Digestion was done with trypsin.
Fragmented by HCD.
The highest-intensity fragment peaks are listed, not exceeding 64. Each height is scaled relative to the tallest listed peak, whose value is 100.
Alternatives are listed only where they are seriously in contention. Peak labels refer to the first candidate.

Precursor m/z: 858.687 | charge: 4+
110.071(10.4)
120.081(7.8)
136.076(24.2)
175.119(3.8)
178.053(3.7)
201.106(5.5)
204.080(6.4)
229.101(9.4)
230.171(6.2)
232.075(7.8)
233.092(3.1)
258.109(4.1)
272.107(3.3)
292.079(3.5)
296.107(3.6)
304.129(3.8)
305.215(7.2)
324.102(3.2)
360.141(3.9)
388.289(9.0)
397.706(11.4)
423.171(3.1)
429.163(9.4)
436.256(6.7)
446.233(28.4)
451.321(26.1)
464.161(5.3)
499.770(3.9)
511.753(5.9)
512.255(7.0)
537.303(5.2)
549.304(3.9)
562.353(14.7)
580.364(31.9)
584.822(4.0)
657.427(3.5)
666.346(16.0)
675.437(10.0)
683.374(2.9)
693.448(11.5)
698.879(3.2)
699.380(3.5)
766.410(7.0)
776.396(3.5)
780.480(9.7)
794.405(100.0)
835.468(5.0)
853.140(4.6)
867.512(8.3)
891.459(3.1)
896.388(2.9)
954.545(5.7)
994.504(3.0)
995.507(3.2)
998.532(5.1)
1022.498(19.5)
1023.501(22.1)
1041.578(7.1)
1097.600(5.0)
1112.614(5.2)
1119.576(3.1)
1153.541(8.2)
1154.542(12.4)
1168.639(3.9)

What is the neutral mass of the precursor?
A neutral mass of 3430.719 Da follows from (m/z − 1.00728) × 4.

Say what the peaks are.
F immonium (120.081) | Y immonium (136.076) | intact tag (305.215) | internal C(+57.02)YV (423.171) | y1 (451.321) | b5^2 (499.770) | b6^2 (549.304) | b2 (562.353) | y2 (580.364) | b7^2 (584.822) | b3-H2O (657.427) | b3 (675.437) | y3 (693.448) | b9^2 (698.879) | b9^2 iso1 (699.380) | y4 (780.480) | b4 (835.468) | y5 (867.512) | y6 (954.545) | b5 (998.532) | y7 (1041.578) | b6 (1097.600) | y8 (1112.614) | b7 (1168.639)

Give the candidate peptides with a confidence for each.
EK(+304.21)LC(+57.02)YVALDFEQEM(+15.99)ATAASSSSLEK(+304.21) (confidence 0.98)

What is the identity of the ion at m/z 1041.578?
The ion y7 accounts for m/z 1041.578: the last 7 residues (SSSSLEK), charge 1+.

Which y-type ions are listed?
y1, y2, y3, y4, y5, y6, y7 and y8.